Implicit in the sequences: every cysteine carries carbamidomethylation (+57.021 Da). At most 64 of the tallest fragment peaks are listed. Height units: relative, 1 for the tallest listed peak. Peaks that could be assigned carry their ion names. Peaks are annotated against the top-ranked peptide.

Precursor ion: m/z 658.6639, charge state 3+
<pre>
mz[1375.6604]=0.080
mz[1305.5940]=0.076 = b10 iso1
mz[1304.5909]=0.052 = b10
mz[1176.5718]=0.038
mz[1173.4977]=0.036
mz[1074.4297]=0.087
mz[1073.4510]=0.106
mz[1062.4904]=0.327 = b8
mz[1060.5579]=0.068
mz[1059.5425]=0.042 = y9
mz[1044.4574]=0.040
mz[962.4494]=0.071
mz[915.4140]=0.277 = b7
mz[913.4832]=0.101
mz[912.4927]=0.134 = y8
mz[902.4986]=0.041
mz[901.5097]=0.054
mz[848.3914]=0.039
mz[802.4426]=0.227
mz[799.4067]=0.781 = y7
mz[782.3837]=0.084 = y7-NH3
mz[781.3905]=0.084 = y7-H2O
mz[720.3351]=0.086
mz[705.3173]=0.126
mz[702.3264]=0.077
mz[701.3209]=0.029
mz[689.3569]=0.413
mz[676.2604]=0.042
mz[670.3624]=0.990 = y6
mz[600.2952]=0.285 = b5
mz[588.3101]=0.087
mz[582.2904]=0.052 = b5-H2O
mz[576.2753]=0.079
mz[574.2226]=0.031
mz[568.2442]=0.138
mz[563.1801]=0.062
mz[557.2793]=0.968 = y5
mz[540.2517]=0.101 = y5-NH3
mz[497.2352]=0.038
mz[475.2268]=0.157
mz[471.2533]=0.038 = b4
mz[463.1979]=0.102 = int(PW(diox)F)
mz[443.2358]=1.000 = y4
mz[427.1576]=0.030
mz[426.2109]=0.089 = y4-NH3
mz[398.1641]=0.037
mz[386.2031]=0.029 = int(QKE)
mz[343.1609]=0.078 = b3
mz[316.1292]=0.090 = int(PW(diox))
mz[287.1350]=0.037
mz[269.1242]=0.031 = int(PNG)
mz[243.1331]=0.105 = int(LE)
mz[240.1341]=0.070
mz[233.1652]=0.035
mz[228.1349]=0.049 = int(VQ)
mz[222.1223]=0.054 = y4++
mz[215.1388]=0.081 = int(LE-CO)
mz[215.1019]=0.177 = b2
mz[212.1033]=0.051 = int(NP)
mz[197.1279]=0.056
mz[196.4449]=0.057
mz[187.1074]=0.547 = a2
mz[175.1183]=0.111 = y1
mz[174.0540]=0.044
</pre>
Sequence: DVQKEPW(diox)FLEINPNGR (highly likely, 90%)
Elemental formula: C88H132N24O28; Calculated mass: 1972.9643 Da; Bond coverage: 11 of 15; Precursor neutral mass: 1972.970 Da; Order not shown by the fragments: D1-V2, P6-W7, P13-G15

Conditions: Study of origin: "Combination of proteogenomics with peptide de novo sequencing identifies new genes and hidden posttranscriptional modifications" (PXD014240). The biological material was derived from Sordaria macrospora. Recorded for this sample: strain: R19027 (wild type); genotype: wild type; genome: PRJNA391581; material: mycelium; time: 7 days; medium: BMM liquid medium; method: trypsin digestion, pH 8. Digestion was done with trypsin.